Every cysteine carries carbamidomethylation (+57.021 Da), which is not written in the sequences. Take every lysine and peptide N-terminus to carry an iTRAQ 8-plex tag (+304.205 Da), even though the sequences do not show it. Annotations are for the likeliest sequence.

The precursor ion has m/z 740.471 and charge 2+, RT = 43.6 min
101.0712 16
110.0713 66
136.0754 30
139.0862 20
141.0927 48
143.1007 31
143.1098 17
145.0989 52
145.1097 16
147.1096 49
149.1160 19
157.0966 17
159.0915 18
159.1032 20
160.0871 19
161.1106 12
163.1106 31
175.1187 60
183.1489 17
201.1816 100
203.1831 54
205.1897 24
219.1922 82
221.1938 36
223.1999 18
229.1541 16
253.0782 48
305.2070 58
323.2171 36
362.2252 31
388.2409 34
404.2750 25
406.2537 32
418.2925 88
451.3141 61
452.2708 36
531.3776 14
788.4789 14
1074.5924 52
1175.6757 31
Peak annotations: y1 at 451.3141; b1 at 418.2925; b2 at 531.3776
Proposed peptide: LLNPRMK
Assignment confidence: 0.35
Other contenders: LLEQLQK, probability 0.25
Precursor neutral mass: 1478.927 Da

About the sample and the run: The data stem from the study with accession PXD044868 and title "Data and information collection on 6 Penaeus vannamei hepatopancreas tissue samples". The specimen is from Penaeus vannamei. Sample details: material: hepatopancreas; treatment: white spot syndrome virus infection; time: 12 h post infection. The digest was prepared with trypsin. Source instrument: Q Exactive HF.